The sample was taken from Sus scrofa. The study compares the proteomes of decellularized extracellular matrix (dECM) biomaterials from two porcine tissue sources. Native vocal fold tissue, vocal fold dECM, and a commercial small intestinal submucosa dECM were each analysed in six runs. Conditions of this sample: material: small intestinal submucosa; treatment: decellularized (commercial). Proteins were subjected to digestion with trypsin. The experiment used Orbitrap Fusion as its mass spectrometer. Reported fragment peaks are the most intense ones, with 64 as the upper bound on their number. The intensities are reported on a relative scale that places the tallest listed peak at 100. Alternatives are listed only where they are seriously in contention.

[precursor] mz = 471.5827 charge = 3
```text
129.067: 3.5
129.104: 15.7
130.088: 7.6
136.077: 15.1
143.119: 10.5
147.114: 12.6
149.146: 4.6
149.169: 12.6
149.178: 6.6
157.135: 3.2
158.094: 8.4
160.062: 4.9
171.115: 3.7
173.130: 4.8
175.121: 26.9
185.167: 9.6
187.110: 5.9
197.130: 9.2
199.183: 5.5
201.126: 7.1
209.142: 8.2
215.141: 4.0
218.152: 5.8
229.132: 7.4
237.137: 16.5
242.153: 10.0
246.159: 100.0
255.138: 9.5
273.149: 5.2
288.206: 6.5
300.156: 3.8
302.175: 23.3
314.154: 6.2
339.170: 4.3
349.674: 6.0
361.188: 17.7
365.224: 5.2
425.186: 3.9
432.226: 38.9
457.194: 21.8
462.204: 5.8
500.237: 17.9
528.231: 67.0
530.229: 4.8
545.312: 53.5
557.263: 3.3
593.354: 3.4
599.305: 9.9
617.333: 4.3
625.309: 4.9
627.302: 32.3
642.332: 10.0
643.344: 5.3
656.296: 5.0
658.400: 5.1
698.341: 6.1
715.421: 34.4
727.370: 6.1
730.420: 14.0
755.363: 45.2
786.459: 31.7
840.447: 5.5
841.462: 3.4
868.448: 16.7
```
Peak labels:
- y(1), 175.121
- y(2), 246.159
- y(3), 361.188
- y(4), 432.226
- y(5), 545.312
- y(6), 658.400
- y(7), 715.421
- y(8), 786.459
- b(2), 237.137
- b(4), 457.194
- b(5), 528.231
- b(6), 627.302
- b(6)++, 314.154
- b(7), 698.341
- b(7)++, 349.674
- b(8), 755.363
- b(9), 868.448
- y(1)-NH3, 158.094
- y(2)-NH3, 229.132
- a(2), 209.142
- a(5), 500.237
- a(6), 599.305
- a(8), 727.370
- a(9), 840.447
- int AG, 129.067
- int AV-CO, 143.119
- int AV, 171.115
- int AVA, 242.153
Best match: HVGM(+31.99)AVAGLLADAR (0.85)
Chemical formula: C59H101N19O19S
Monoisotopic mass: 1411.7242 Da
Intensity explained: 70%
Bond coverage: 11 of 13
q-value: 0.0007
Precursor neutral mass: 1411.726 Da